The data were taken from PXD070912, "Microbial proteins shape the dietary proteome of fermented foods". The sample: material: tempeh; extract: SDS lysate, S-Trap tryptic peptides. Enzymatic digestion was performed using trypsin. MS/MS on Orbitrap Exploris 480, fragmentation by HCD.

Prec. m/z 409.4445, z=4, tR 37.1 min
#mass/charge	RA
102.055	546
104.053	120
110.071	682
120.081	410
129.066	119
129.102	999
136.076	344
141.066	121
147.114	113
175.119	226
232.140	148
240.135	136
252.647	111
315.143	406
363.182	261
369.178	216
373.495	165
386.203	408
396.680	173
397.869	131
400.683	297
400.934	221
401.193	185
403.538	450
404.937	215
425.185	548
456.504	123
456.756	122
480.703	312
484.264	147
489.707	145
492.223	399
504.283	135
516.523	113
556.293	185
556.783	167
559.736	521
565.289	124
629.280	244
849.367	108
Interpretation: KEQLGTEGYHEMGR
ID confidence: confident
Mods: none | Molecular formula: C68H107N21O24S | Calculated monoisotopic mass: 1633.7519 Da | Backbone bonds with an ion: 9 of 13 | Precursor neutral mass: 1633.749 Da
Peak annotations:
y1	175.119
y2	232.140
y3	363.182
y4	492.223
y5	629.280
y5²⁺	315.143
y6²⁺	396.680
y7	849.367
y7²⁺	425.185
y8²⁺	489.707
b3	386.203
y8-H2O²⁺	480.703
y10-H2O²⁺	559.736
b2-H2O	240.135
b3-NH3	369.178
imm. E	102.055
imm. M	104.053
imm. H	110.071
imm. Y	136.076